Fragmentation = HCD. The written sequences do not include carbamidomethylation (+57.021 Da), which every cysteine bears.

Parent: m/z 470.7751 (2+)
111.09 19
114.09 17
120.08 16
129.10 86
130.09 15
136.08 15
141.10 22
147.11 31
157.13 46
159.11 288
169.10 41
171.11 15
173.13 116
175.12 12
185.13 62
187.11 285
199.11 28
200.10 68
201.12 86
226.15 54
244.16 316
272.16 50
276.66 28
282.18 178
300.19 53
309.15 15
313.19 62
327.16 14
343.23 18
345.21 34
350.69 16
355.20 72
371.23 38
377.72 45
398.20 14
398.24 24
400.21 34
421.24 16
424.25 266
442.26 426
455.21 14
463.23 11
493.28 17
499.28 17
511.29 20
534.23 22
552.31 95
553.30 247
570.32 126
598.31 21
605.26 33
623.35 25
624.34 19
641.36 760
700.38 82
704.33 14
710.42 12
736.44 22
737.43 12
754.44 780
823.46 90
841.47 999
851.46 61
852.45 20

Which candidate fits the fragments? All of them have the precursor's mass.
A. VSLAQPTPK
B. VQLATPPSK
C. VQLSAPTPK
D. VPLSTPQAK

A

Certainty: 0.99
Assigned peaks: 129.10 y_1-H2O; 130.09 y_1-NH3; 147.11 y_1; 157.13 int(LA-CO); 159.11 a_2; 169.10 b_2-H2O; 171.11 int(PT-CO); 173.13 int(SL-CO); 185.13 int(LA); 187.11 b_2; 199.11 int(PT); 200.10 int(AQ); 201.12 int(SL); 226.15 y_2-H2O; 244.16 y_2; 272.16 int(SLA); 276.66 y_5-H2O 2+; 282.18 b_3-H2O; 300.19 b_3; 309.15 int(QPT-H2O); 313.19 int(LAQ); 327.16 int(QPT); 343.23 a_4; 345.21 y_3; 371.23 b_4; 377.72 y_7 2+; 398.20 int(AQPT); 400.21 int(SLAQ); 421.24 y_8 2+; 424.25 y_4-H2O; 442.26 y_4; 499.28 b_5; 552.31 y_5-H2O; 553.30 y_5-NH3; 570.32 y_5; 623.35 y_6-H2O; 641.36 y_6; 736.44 y_7-H2O; 754.44 y_7; 823.46 y_8-H2O; 841.47 y_8